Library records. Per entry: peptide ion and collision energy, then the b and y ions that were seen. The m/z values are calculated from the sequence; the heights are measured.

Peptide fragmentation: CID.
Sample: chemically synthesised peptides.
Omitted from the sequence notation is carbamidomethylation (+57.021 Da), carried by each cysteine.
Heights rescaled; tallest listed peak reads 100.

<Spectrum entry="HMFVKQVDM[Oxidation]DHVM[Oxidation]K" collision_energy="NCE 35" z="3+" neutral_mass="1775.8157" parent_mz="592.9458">
<msms>
<Peak mz="197.112" ab="3" assignment="y3^2+"/>
<Peak mz="258.125" ab="11" assignment="b4^2+"/>
<Peak mz="265.641" ab="5" assignment="y4^2+"/>
<Peak mz="269.107" ab="50" assignment="b2"/>
<Peak mz="294.148" ab="21" assignment="y2"/>
<Peak mz="323.155" ab="9" assignment="y5^2+"/>
<Peak mz="393.217" ab="19" assignment="y3"/>
<Peak mz="396.673" ab="10" assignment="y6^2+"/>
<Peak mz="416.175" ab="13" assignment="b3"/>
<Peak mz="435.736" ab="27" assignment="b7^2+"/>
<Peak mz="454.186" ab="13" assignment="y7^2+"/>
<Peak mz="493.250" ab="80" assignment="b8^2+"/>
<Peak mz="503.720" ab="9" assignment="y8^2+"/>
<Peak mz="515.244" ab="34" assignment="b4"/>
<Peak mz="530.276" ab="54" assignment="y4"/>
<Peak mz="566.768" ab="39" assignment="b9^2+"/>
<Peak mz="567.750" ab="19" assignment="y9^2+"/>
<Peak mz="624.281" ab="50" assignment="b10^2+"/>
<Peak mz="631.797" ab="29" assignment="y10^2+"/>
<Peak mz="643.338" ab="20" assignment="b5"/>
<Peak mz="645.302" ab="10" assignment="y5"/>
<Peak mz="681.331" ab="23" assignment="y11^2+"/>
<Peak mz="692.810" ab="22" assignment="b11^2+"/>
<Peak mz="742.345" ab="48" assignment="b12^2+"/>
<Peak mz="754.865" ab="66" assignment="y12^2+"/>
<Peak mz="771.397" ab="25" assignment="b6"/>
<Peak mz="792.338" ab="60" assignment="y6"/>
<Peak mz="815.862" ab="36" assignment="b13^2+"/>
<Peak mz="820.386" ab="100" assignment="y13^2+"/>
<Peak mz="870.465" ab="11" assignment="b7"/>
<Peak mz="907.365" ab="15" assignment="y7"/>
<Peak mz="985.492" ab="10" assignment="b8"/>
<Peak mz="1006.433" ab="7" assignment="y8"/>
<Peak mz="1134.492" ab="1" assignment="y9"/>
<Peak mz="1247.555" ab="3" assignment="b10"/>
</msms>
</Spectrum>

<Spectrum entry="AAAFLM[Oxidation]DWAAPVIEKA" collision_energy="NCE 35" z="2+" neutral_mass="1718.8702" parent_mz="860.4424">
<msms>
<Peak mz="347.193" ab="8" assignment="y3"/>
<Peak mz="361.187" ab="2" assignment="b4"/>
<Peak mz="460.277" ab="17" assignment="y4"/>
<Peak mz="474.271" ab="4" assignment="b5"/>
<Peak mz="492.779" ab="1" assignment="y9^2+"/>
<Peak mz="550.293" ab="1" assignment="y10^2+"/>
<Peak mz="559.345" ab="1" assignment="y5"/>
<Peak mz="621.307" ab="6" assignment="b6"/>
<Peak mz="623.810" ab="1" assignment="y11^2+"/>
<Peak mz="656.398" ab="100" assignment="y6"/>
<Peak mz="680.352" ab="4" assignment="y12^2+"/>
<Peak mz="727.435" ab="53" assignment="y7"/>
<Peak mz="736.333" ab="7" assignment="b7"/>
<Peak mz="753.887" ab="12" assignment="y13^2+"/>
<Peak mz="789.405" ab="9" assignment="y14^2+"/>
<Peak mz="798.472" ab="25" assignment="y8"/>
<Peak mz="815.919" ab="2" assignment="b15^2+"/>
<Peak mz="824.924" ab="1" assignment="y15^2+"/>
<Peak mz="922.413" ab="17" assignment="b8"/>
<Peak mz="984.551" ab="13" assignment="y9"/>
<Peak mz="993.450" ab="36" assignment="b9"/>
<Peak mz="1064.487" ab="70" assignment="b10"/>
<Peak mz="1099.578" ab="18" assignment="y10"/>
<Peak mz="1161.540" ab="1" assignment="b11"/>
<Peak mz="1246.614" ab="23" assignment="y11"/>
<Peak mz="1260.608" ab="21" assignment="b12"/>
<Peak mz="1359.698" ab="9" assignment="y12"/>
<Peak mz="1373.692" ab="16" assignment="b13"/>
<Peak mz="1502.735" ab="12" assignment="b14"/>
<Peak mz="1506.766" ab="1" assignment="y13"/>
<Peak mz="1577.803" ab="1" assignment="y14"/>
</msms>
</Spectrum>

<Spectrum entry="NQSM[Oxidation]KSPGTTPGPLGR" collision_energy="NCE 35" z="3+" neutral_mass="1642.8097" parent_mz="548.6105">
<msms>
<Peak mz="173.116" ab="2" assignment="y3^2+"/>
<Peak mz="175.119" ab="1" assignment="y1"/>
<Peak mz="221.642" ab="2" assignment="y4^2+"/>
<Peak mz="232.140" ab="2" assignment="y2"/>
<Peak mz="243.109" ab="8" assignment="b2"/>
<Peak mz="250.153" ab="1" assignment="y5^2+"/>
<Peak mz="298.679" ab="36" assignment="y6^2+"/>
<Peak mz="303.139" ab="1" assignment="b5^2+"/>
<Peak mz="330.141" ab="2" assignment="b3"/>
<Peak mz="345.224" ab="2" assignment="y3"/>
<Peak mz="349.203" ab="12" assignment="y7^2+"/>
<Peak mz="395.182" ab="2" assignment="b7^2+"/>
<Peak mz="399.727" ab="2" assignment="y8^2+"/>
<Peak mz="423.692" ab="3" assignment="b8^2+"/>
<Peak mz="428.238" ab="1" assignment="y9^2+"/>
<Peak mz="442.277" ab="15" assignment="y4"/>
<Peak mz="474.216" ab="7" assignment="b9^2+"/>
<Peak mz="476.764" ab="15" assignment="y10^2+"/>
<Peak mz="499.299" ab="15" assignment="y5"/>
<Peak mz="520.280" ab="14" assignment="y11^2+"/>
<Peak mz="524.740" ab="54" assignment="b10^2+"/>
<Peak mz="573.266" ab="5" assignment="b11^2+"/>
<Peak mz="584.328" ab="3" assignment="y12^2+"/>
<Peak mz="596.352" ab="100" assignment="y6"/>
<Peak mz="601.777" ab="3" assignment="b12^2+"/>
<Peak mz="605.271" ab="1" assignment="b5"/>
<Peak mz="650.304" ab="6" assignment="b13^2+"/>
<Peak mz="657.845" ab="10" assignment="y13^2+"/>
<Peak mz="692.303" ab="26" assignment="b6"/>
<Peak mz="697.399" ab="13" assignment="y7"/>
<Peak mz="701.361" ab="58" assignment="y14^2+"/>
<Peak mz="735.356" ab="6" assignment="b15^2+"/>
<Peak mz="765.391" ab="5" assignment="y15^2+"/>
<Peak mz="789.356" ab="1" assignment="b7"/>
<Peak mz="798.447" ab="2" assignment="y8"/>
<Peak mz="846.377" ab="1" assignment="b8"/>
<Peak mz="855.468" ab="2" assignment="y9"/>
<Peak mz="947.425" ab="3" assignment="b9"/>
<Peak mz="952.521" ab="1" assignment="y10"/>
<Peak mz="1039.553" ab="1" assignment="y11"/>
<Peak mz="1048.473" ab="11" assignment="b10"/>
</msms>
</Spectrum>

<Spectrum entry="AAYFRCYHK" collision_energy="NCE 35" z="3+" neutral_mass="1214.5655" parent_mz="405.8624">
<msms>
<Peak mz="143.081" ab="9" assignment="b2"/>
<Peak mz="147.113" ab="1" assignment="y1"/>
<Peak mz="224.121" ab="1" assignment="y3^2+"/>
<Peak mz="284.172" ab="1" assignment="y2"/>
<Peak mz="304.136" ab="1" assignment="y4^2+"/>
<Peak mz="305.161" ab="1" assignment="b5^2+"/>
<Peak mz="306.145" ab="1" assignment="b3"/>
<Peak mz="382.187" ab="4" assignment="y5^2+"/>
<Peak mz="385.176" ab="1" assignment="b6^2+"/>
<Peak mz="447.235" ab="4" assignment="y3"/>
<Peak mz="453.213" ab="1" assignment="b4"/>
<Peak mz="455.721" ab="10" assignment="y6^2+"/>
<Peak mz="535.237" ab="3" assignment="b8^2+"/>
<Peak mz="537.253" ab="100" assignment="y7^2+"/>
<Peak mz="572.771" ab="30" assignment="y8^2+"/>
<Peak mz="607.266" ab="1" assignment="y4"/>
<Peak mz="609.314" ab="1" assignment="b5"/>
<Peak mz="763.367" ab="1" assignment="y5"/>
<Peak mz="932.408" ab="1" assignment="b7"/>
</msms>
</Spectrum>

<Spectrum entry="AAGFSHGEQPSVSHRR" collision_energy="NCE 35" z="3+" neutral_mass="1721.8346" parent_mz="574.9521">
<msms>
<Peak mz="166.114" ab="1" assignment="y2^2+"/>
<Peak mz="175.119" ab="3" assignment="y1"/>
<Peak mz="200.103" ab="4" assignment="b3"/>
<Peak mz="278.159" ab="1" assignment="y4^2+"/>
<Peak mz="286.135" ab="1" assignment="b6^2+"/>
<Peak mz="327.693" ab="1" assignment="y5^2+"/>
<Peak mz="331.220" ab="1" assignment="y2"/>
<Peak mz="347.171" ab="3" assignment="b4"/>
<Peak mz="371.209" ab="2" assignment="y6^2+"/>
<Peak mz="379.167" ab="1" assignment="b8^2+"/>
<Peak mz="419.736" ab="6" assignment="y7^2+"/>
<Peak mz="434.203" ab="3" assignment="b5"/>
<Peak mz="443.196" ab="1" assignment="b9^2+"/>
<Peak mz="468.279" ab="2" assignment="y3"/>
<Peak mz="483.765" ab="10" assignment="y8^2+"/>
<Peak mz="535.239" ab="3" assignment="b11^2+"/>
<Peak mz="548.286" ab="7" assignment="y9^2+"/>
<Peak mz="571.262" ab="1" assignment="b6"/>
<Peak mz="576.797" ab="1" assignment="y10^2+"/>
<Peak mz="584.773" ab="1" assignment="b12^2+"/>
<Peak mz="628.284" ab="2" assignment="b7"/>
<Peak mz="628.289" ab="2" assignment="b13^2+"/>
<Peak mz="645.327" ab="68" assignment="y11^2+"/>
<Peak mz="654.379" ab="1" assignment="y5"/>
<Peak mz="688.843" ab="100" assignment="y12^2+"/>
<Peak mz="696.818" ab="1" assignment="b14^2+"/>
<Peak mz="741.411" ab="1" assignment="y6"/>
<Peak mz="757.326" ab="7" assignment="b8"/>
<Peak mz="762.377" ab="15" assignment="y13^2+"/>
<Peak mz="774.869" ab="13" assignment="b15^2+"/>
<Peak mz="790.887" ab="69" assignment="y14^2+"/>
<Peak mz="826.406" ab="4" assignment="y15^2+"/>
<Peak mz="838.464" ab="1" assignment="y7"/>
<Peak mz="885.385" ab="3" assignment="b9"/>
<Peak mz="966.523" ab="1" assignment="y8"/>
<Peak mz="982.438" ab="1" assignment="b10"/>
<Peak mz="1095.565" ab="1" assignment="y9"/>
<Peak mz="1168.538" ab="1" assignment="b12"/>
<Peak mz="1255.570" ab="1" assignment="b13"/>
<Peak mz="1376.678" ab="1" assignment="y12"/>
<Peak mz="1392.629" ab="1" assignment="b14"/>
</msms>
</Spectrum>

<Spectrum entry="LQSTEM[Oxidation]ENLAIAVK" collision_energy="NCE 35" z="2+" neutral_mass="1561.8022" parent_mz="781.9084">
<msms>
<Peak mz="242.150" ab="12" assignment="b2"/>
<Peak mz="246.181" ab="3" assignment="y2"/>
<Peak mz="317.218" ab="26" assignment="y3"/>
<Peak mz="329.182" ab="5" assignment="b3"/>
<Peak mz="429.258" ab="2" assignment="y8^2+"/>
<Peak mz="430.230" ab="14" assignment="b4"/>
<Peak mz="430.302" ab="14" assignment="y4"/>
<Peak mz="501.340" ab="14" assignment="y5"/>
<Peak mz="559.272" ab="5" assignment="b5"/>
<Peak mz="567.297" ab="6" assignment="y10^2+"/>
<Peak mz="614.424" ab="7" assignment="y6"/>
<Peak mz="617.821" ab="4" assignment="y11^2+"/>
<Peak mz="661.337" ab="26" assignment="y12^2+"/>
<Peak mz="706.308" ab="7" assignment="b6"/>
<Peak mz="725.366" ab="16" assignment="y13^2+"/>
<Peak mz="728.466" ab="17" assignment="y7"/>
<Peak mz="835.350" ab="4" assignment="b7"/>
<Peak mz="857.509" ab="15" assignment="y8"/>
<Peak mz="949.393" ab="3" assignment="b8"/>
<Peak mz="1004.544" ab="32" assignment="y9"/>
<Peak mz="1062.477" ab="10" assignment="b9"/>
<Peak mz="1133.514" ab="33" assignment="b10"/>
<Peak mz="1133.587" ab="33" assignment="y10"/>
<Peak mz="1234.635" ab="22" assignment="y11"/>
<Peak mz="1246.598" ab="24" assignment="b11"/>
<Peak mz="1317.635" ab="10" assignment="b12"/>
<Peak mz="1321.667" ab="100" assignment="y12"/>
<Peak mz="1416.704" ab="13" assignment="b13"/>
</msms>
</Spectrum>

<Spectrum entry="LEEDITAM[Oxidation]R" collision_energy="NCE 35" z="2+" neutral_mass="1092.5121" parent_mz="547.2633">
<msms>
<Peak mz="175.119" ab="2" assignment="y1"/>
<Peak mz="243.134" ab="48" assignment="b2"/>
<Peak mz="247.623" ab="1" assignment="y4^2+"/>
<Peak mz="304.165" ab="1" assignment="y5^2+"/>
<Peak mz="322.154" ab="8" assignment="y2"/>
<Peak mz="361.679" ab="1" assignment="y6^2+"/>
<Peak mz="372.177" ab="12" assignment="b3"/>
<Peak mz="393.191" ab="26" assignment="y3"/>
<Peak mz="487.203" ab="17" assignment="b4"/>
<Peak mz="494.239" ab="87" assignment="y4"/>
<Peak mz="600.288" ab="30" assignment="b5"/>
<Peak mz="607.323" ab="21" assignment="y5"/>
<Peak mz="701.335" ab="9" assignment="b6"/>
<Peak mz="722.350" ab="38" assignment="y6"/>
<Peak mz="772.372" ab="3" assignment="b7"/>
<Peak mz="851.393" ab="100" assignment="y7"/>
<Peak mz="919.408" ab="4" assignment="b8"/>
<Peak mz="980.435" ab="6" assignment="y8"/>
</msms>
</Spectrum>

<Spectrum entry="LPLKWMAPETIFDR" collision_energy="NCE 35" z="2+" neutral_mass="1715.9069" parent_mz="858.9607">
<msms>
<Peak mz="290.146" ab="1" assignment="y2"/>
<Peak mz="324.228" ab="6" assignment="b3"/>
<Peak mz="437.214" ab="4" assignment="y3"/>
<Peak mz="439.224" ab="1" assignment="y7^2+"/>
<Peak mz="452.323" ab="19" assignment="b4"/>
<Peak mz="469.270" ab="1" assignment="b8^2+"/>
<Peak mz="533.791" ab="1" assignment="b9^2+"/>
<Peak mz="540.263" ab="1" assignment="y9^2+"/>
<Peak mz="550.298" ab="2" assignment="y4"/>
<Peak mz="584.315" ab="1" assignment="b10^2+"/>
<Peak mz="633.303" ab="3" assignment="y10^2+"/>
<Peak mz="638.402" ab="16" assignment="b5"/>
<Peak mz="651.346" ab="10" assignment="y5"/>
<Peak mz="697.350" ab="38" assignment="y11^2+"/>
<Peak mz="714.391" ab="2" assignment="b12^2+"/>
<Peak mz="753.892" ab="12" assignment="y12^2+"/>
<Peak mz="769.443" ab="35" assignment="b6"/>
<Peak mz="780.389" ab="3" assignment="y6"/>
<Peak mz="802.419" ab="15" assignment="y13^2+"/>
<Peak mz="840.480" ab="70" assignment="b7"/>
<Peak mz="877.441" ab="74" assignment="y7"/>
<Peak mz="937.533" ab="2" assignment="b8"/>
<Peak mz="948.479" ab="62" assignment="y8"/>
<Peak mz="1066.575" ab="5" assignment="b9"/>
<Peak mz="1079.519" ab="81" assignment="y9"/>
<Peak mz="1167.623" ab="2" assignment="b10"/>
<Peak mz="1265.598" ab="100" assignment="y10"/>
<Peak mz="1280.707" ab="4" assignment="b11"/>
<Peak mz="1393.693" ab="9" assignment="y11"/>
<Peak mz="1427.776" ab="1" assignment="b12"/>
<Peak mz="1506.777" ab="4" assignment="y12"/>
<Peak mz="1542.802" ab="10" assignment="b13"/>
<Peak mz="1603.830" ab="1" assignment="y13"/>
</msms>
</Spectrum>

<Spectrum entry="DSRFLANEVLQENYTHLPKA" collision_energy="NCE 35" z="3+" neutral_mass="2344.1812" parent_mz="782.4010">
<msms>
<Peak mz="283.176" ab="1" assignment="y5^2+"/>
<Peak mz="310.164" ab="1" assignment="b5^2+"/>
<Peak mz="315.203" ab="20" assignment="y3"/>
<Peak mz="359.167" ab="5" assignment="b3"/>
<Peak mz="402.704" ab="1" assignment="b7^2+"/>
<Peak mz="415.232" ab="2" assignment="y7^2+"/>
<Peak mz="428.287" ab="10" assignment="y4"/>
<Peak mz="467.225" ab="11" assignment="b8^2+"/>
<Peak mz="472.253" ab="4" assignment="y8^2+"/>
<Peak mz="506.236" ab="1" assignment="b4"/>
<Peak mz="516.759" ab="4" assignment="b9^2+"/>
<Peak mz="536.775" ab="2" assignment="y9^2+"/>
<Peak mz="565.346" ab="7" assignment="y5"/>
<Peak mz="573.301" ab="3" assignment="b10^2+"/>
<Peak mz="600.804" ab="5" assignment="y10^2+"/>
<Peak mz="619.320" ab="7" assignment="b5"/>
<Peak mz="637.330" ab="6" assignment="b11^2+"/>
<Peak mz="657.346" ab="13" assignment="y11^2+"/>
<Peak mz="666.393" ab="12" assignment="y6"/>
<Peak mz="690.357" ab="9" assignment="b6"/>
<Peak mz="701.852" ab="4" assignment="b12^2+"/>
<Peak mz="771.402" ab="6" assignment="y13^2+"/>
<Peak mz="804.400" ab="6" assignment="b7"/>
<Peak mz="828.423" ab="2" assignment="y14^2+"/>
<Peak mz="829.457" ab="9" assignment="y7"/>
<Peak mz="840.405" ab="8" assignment="b14^2+"/>
<Peak mz="863.942" ab="4" assignment="y15^2+"/>
<Peak mz="890.929" ab="2" assignment="b15^2+"/>
<Peak mz="920.484" ab="3" assignment="y16^2+"/>
<Peak mz="933.442" ab="25" assignment="b8"/>
<Peak mz="943.500" ab="14" assignment="y8"/>
<Peak mz="959.458" ab="37" assignment="b16^2+"/>
<Peak mz="994.018" ab="5" assignment="y17^2+"/>
<Peak mz="1016.000" ab="100" assignment="b17^2+"/>
<Peak mz="1032.511" ab="32" assignment="b9"/>
<Peak mz="1064.526" ab="5" assignment="b18^2+"/>
<Peak mz="1072.068" ab="2" assignment="y18^2+"/>
<Peak mz="1072.542" ab="17" assignment="y9"/>
<Peak mz="1115.584" ab="1" assignment="y19^2+"/>
<Peak mz="1128.574" ab="2" assignment="b19^2+"/>
<Peak mz="1145.595" ab="13" assignment="b10"/>
<Peak mz="1200.601" ab="13" assignment="y10"/>
<Peak mz="1273.654" ab="4" assignment="b11"/>
<Peak mz="1313.685" ab="8" assignment="y11"/>
<Peak mz="1402.696" ab="3" assignment="b12"/>
<Peak mz="1412.753" ab="1" assignment="y12"/>
<Peak mz="1516.739" ab="1" assignment="b13"/>
<Peak mz="1541.796" ab="1" assignment="y13"/>
<Peak mz="1679.802" ab="1" assignment="b14"/>
<Peak mz="1780.850" ab="1" assignment="b15"/>
</msms>
</Spectrum>

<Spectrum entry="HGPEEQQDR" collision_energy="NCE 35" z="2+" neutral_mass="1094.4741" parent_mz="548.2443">
<msms>
<Peak mz="175.119" ab="10" assignment="y1"/>
<Peak mz="195.088" ab="20" assignment="b2"/>
<Peak mz="275.616" ab="5" assignment="b5^2+"/>
<Peak mz="290.146" ab="13" assignment="y2"/>
<Peak mz="338.156" ab="3" assignment="y5^2+"/>
<Peak mz="418.204" ab="6" assignment="y3"/>
<Peak mz="675.306" ab="30" assignment="y5"/>
<Peak mz="678.284" ab="3" assignment="b6"/>
<Peak mz="901.401" ab="80" assignment="y7"/>
<Peak mz="921.370" ab="34" assignment="b8"/>
<Peak mz="958.422" ab="100" assignment="y8"/>
</msms>
</Spectrum>

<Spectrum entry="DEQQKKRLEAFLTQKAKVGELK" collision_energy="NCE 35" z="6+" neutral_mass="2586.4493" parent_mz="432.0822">
<msms>
<Peak mz="147.113" ab="17" assignment="y1"/>
<Peak mz="195.123" ab="6" assignment="y3^2+"/>
<Peak mz="223.634" ab="4" assignment="y4^2+"/>
<Peak mz="225.146" ab="2" assignment="y6^3+"/>
<Peak mz="245.077" ab="54" assignment="b2"/>
<Peak mz="253.133" ab="1" assignment="b6^3+"/>
<Peak mz="260.197" ab="86" assignment="y2"/>
<Peak mz="273.168" ab="27" assignment="y5^2+"/>
<Peak mz="291.524" ab="10" assignment="y8^3+"/>
<Peak mz="305.167" ab="5" assignment="b7^3+"/>
<Peak mz="315.148" ab="4" assignment="b5^2+"/>
<Peak mz="334.210" ab="10" assignment="y9^3+"/>
<Peak mz="337.216" ab="19" assignment="y6^2+"/>
<Peak mz="373.135" ab="100" assignment="b3"/>
<Peak mz="379.196" ab="4" assignment="b6^2+"/>
<Peak mz="385.875" ab="30" assignment="b9^3+"/>
<Peak mz="389.239" ab="31" assignment="y3"/>
<Peak mz="405.587" ab="84" assignment="y11^3+"/>
<Peak mz="436.782" ab="52" assignment="y8^2+"/>
<Peak mz="446.261" ab="92" assignment="y4"/>
<Peak mz="454.610" ab="31" assignment="y12^3+"/>
<Peak mz="457.246" ab="58" assignment="b7^2+"/>
<Peak mz="458.577" ab="10" assignment="b11^3+"/>
<Peak mz="500.811" ab="28" assignment="y9^2+"/>
<Peak mz="501.194" ab="45" assignment="b4"/>
<Peak mz="513.788" ab="13" assignment="b8^2+"/>
<Peak mz="529.954" ab="54" assignment="b13^3+"/>
<Peak mz="545.329" ab="66" assignment="y5"/>
<Peak mz="551.335" ab="95" assignment="y10^2+"/>
<Peak mz="572.641" ab="6" assignment="b14^3+"/>
<Peak mz="578.309" ab="50" assignment="b9^2+"/>
<Peak mz="607.877" ab="32" assignment="y11^2+"/>
<Peak mz="613.828" ab="48" assignment="b10^2+"/>
<Peak mz="615.339" ab="7" assignment="b15^3+"/>
<Peak mz="639.018" ab="14" assignment="b16^3+"/>
<Peak mz="653.730" ab="5" assignment="y17^3+"/>
<Peak mz="673.424" ab="15" assignment="y6"/>
<Peak mz="681.411" ab="12" assignment="y12^2+"/>
<Peak mz="681.716" ab="12" assignment="b17^3+"/>
<Peak mz="687.362" ab="83" assignment="b11^2+"/>
<Peak mz="696.428" ab="4" assignment="y18^3+"/>
<Peak mz="714.739" ab="2" assignment="b18^3+"/>
<Peak mz="716.930" ab="4" assignment="y13^2+"/>
<Peak mz="733.746" ab="1" assignment="b19^3+"/>
<Peak mz="739.114" ab="1" assignment="y19^3+"/>
<Peak mz="743.904" ab="21" assignment="b12^2+"/>
<Peak mz="744.461" ab="57" assignment="y7"/>
<Peak mz="757.384" ab="2" assignment="b6"/>
<Peak mz="776.760" ab="3" assignment="b20^3+"/>
<Peak mz="781.451" ab="2" assignment="y14^2+"/>
<Peak mz="781.801" ab="2" assignment="y20^3+"/>
<Peak mz="794.428" ab="5" assignment="b13^2+"/>
<Peak mz="858.457" ab="3" assignment="b14^2+"/>
<Peak mz="872.556" ab="3" assignment="y8"/>
<Peak mz="913.485" ab="1" assignment="b7"/>
<Peak mz="922.505" ab="1" assignment="b15^2+"/>
<Peak mz="1155.612" ab="1" assignment="b9"/>
<Peak mz="1214.747" ab="1" assignment="y11"/>
<Peak mz="1236.719" ab="1" assignment="y21^2+"/>
</msms>
</Spectrum>

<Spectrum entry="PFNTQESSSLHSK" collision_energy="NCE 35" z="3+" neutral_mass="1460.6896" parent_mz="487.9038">
<msms>
<Peak mz="147.113" ab="3" assignment="y1"/>
<Peak mz="186.106" ab="4" assignment="y3^2+"/>
<Peak mz="234.145" ab="9" assignment="y2"/>
<Peak mz="245.128" ab="12" assignment="b2"/>
<Peak mz="286.164" ab="8" assignment="y5^2+"/>
<Peak mz="359.171" ab="22" assignment="b3"/>
<Peak mz="371.204" ab="18" assignment="y3"/>
<Peak mz="373.196" ab="36" assignment="y7^2+"/>
<Peak mz="437.717" ab="15" assignment="y8^2+"/>
<Peak mz="460.219" ab="37" assignment="b4"/>
<Peak mz="552.270" ab="10" assignment="y10^2+"/>
<Peak mz="571.320" ab="26" assignment="y5"/>
<Peak mz="588.278" ab="20" assignment="b5"/>
<Peak mz="609.291" ab="100" assignment="y11^2+"/>
<Peak mz="614.783" ab="17" assignment="b11^2+"/>
<Peak mz="658.299" ab="46" assignment="b12^2+"/>
<Peak mz="658.352" ab="46" assignment="y6"/>
<Peak mz="682.826" ab="52" assignment="y12^2+"/>
<Peak mz="717.320" ab="23" assignment="b6"/>
<Peak mz="745.384" ab="32" assignment="y7"/>
<Peak mz="804.352" ab="9" assignment="b7"/>
<Peak mz="874.427" ab="18" assignment="y8"/>
<Peak mz="978.416" ab="1" assignment="b9"/>
<Peak mz="1091.500" ab="1" assignment="b10"/>
<Peak mz="1103.533" ab="1" assignment="y10"/>
</msms>
</Spectrum>